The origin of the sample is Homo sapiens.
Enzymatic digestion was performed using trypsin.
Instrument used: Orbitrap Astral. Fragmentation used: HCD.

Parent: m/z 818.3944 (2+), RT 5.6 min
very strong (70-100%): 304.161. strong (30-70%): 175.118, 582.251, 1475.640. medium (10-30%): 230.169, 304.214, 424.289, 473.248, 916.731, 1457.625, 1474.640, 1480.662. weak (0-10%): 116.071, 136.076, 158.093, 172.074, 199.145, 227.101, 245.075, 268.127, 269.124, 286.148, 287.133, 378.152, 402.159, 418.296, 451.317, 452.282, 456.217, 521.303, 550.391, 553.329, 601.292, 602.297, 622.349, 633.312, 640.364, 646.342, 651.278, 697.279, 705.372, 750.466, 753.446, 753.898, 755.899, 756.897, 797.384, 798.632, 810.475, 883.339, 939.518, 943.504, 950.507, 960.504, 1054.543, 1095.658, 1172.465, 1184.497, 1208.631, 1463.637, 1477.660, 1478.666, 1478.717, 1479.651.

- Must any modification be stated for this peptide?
  Yes - a TMTpro tag on the N-terminus.

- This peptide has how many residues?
  11 amino acid residues.

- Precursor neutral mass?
  Multiplying (m/z − 1.00728) by 2 gives a neutral mass of 1634.774 Da.

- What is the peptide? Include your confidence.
  [+304.2071]-FTSIGEDYDER, probability 99%

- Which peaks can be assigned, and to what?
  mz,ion
136.076,imm(Y)
158.093,y(1)-NH3
175.118,y(1)
245.075,int(ED)
286.148,y(2)-H2O
287.133,y(2)-NH3
304.161,y(2)
402.159,y(3)-NH3
424.289,a(1)
452.282,b(1)
553.329,b(2)
582.251,y(4)
622.349,b(3)-H2O
640.364,b(3)
697.279,y(5)
753.446,b(4)
810.475,b(5)
883.339,y(7)
939.518,b(6)
1054.543,b(7)
1184.497,y(10)

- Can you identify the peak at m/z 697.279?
  At m/z 697.279 the ion is y(5), which denotes the last 5 residues (DYDER), charge 1+.

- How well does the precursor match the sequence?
  The m/z calculates to 818.3947, so the error is -0.4 ppm.

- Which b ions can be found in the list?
  b1, b2, b3, b4, b5, b6 and b7.